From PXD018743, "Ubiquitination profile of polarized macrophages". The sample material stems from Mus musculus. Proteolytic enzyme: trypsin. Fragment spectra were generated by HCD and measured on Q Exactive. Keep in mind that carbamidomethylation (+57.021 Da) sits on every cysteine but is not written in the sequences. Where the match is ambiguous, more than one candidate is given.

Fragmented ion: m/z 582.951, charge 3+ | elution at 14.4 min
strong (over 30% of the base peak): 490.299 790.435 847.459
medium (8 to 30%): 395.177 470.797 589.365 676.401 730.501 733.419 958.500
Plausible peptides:
1. ASSHSSQSQGGGSVTK(gg)K (confidence 85%)
Modifications: a diglycine remnant of ubiquitin on K16 | Cleavages seen: 6 of 16 | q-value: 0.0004 | Protein's organism: Mus musculus | Order not fixed by the main ion series: A1-Q9, T15-K17
Peaks accounted for: 847.459 -> y8, 490.299 -> y3, 790.435 -> y7, 958.500 -> y9-NH3, 676.401 -> y5, 589.365 -> y4, 733.419 -> y6